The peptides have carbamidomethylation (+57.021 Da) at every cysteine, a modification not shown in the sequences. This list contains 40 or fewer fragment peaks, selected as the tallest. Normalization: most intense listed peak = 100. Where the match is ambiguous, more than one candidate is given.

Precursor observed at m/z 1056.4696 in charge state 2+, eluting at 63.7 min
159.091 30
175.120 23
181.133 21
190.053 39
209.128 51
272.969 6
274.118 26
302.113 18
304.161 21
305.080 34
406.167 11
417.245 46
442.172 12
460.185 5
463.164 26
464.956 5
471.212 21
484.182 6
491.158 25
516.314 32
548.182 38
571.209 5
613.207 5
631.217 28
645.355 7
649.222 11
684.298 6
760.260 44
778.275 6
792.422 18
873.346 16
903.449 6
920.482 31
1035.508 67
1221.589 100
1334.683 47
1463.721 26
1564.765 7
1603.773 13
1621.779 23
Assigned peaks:
175.120,y1
304.161,y2
417.245,y3
516.314,y4
645.355,y5
792.422,y6
920.482,y7
1035.508,y8
1221.589,y9
1334.683,y10
1463.721,y11
1564.765,y12
1621.779,y13
190.053,b1
305.080,b2
491.158,b3
548.182,b4
649.222,b5
778.275,b6
903.449,y7-NH3
1603.773,y13-H2O
484.182,b4-CH4SO
631.217,b5-H2O
760.260,b6-H2O
873.346,b7-H2O
463.164,a3
274.118,int(DW-CO)
302.113,int(DW)
460.185,int(DWGT)
159.091,imm W
Likeliest peptide: (ac)-M(ox)DWGTELWDQFEVLER, 0.99
Mods: acetylation on the N-terminus and oxidation on M1
Monoisotopic mass: 2110.9306 Da
Explained intensity: 85%
Backbone bonds with an ion: 15 of 15

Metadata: Taxonomy: Homo sapiens. Protein cleavage by trypsin. The spectra were recorded with HCD fragmentation.